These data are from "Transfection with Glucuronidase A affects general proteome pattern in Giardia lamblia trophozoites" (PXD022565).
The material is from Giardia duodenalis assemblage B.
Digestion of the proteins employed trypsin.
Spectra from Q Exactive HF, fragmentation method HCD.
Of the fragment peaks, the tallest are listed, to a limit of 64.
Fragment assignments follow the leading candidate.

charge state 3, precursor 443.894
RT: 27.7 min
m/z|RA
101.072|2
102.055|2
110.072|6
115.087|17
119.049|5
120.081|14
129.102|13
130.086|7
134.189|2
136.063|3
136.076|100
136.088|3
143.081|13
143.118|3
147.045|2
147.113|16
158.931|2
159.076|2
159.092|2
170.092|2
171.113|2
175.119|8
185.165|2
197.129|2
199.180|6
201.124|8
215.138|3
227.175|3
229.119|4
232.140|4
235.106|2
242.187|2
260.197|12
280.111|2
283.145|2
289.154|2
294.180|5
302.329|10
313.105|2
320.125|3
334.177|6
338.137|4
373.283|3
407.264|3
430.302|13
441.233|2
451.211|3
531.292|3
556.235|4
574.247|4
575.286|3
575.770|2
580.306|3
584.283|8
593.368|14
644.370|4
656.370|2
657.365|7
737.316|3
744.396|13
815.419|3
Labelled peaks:
y1: 147.11
y2: 260.20
y3: 373.28
y4: 430.30
y5: 593.37
b5: 574.25
b6: 737.32
y1-H2O: 129.10
y1-NH3: 130.09
y2-H2O: 242.19
b5-H2O: 556.24
int(GI-CO): 143.12
int(GI): 171.11
int(II-CO): 199.18
int(II): 227.18
int(YGI): 334.18
imm. Y: 136.08
Best match: NKDDTYYGIIK
Chance of being right: 99%
Not ruled out: none in contention
PTMs: none
Formula: C60H92N14O20
Share of listed intensity explained: 52%
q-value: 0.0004
Precursor neutral mass: 1328.660 Da
Residues whose order the peaks leave open: N1-T5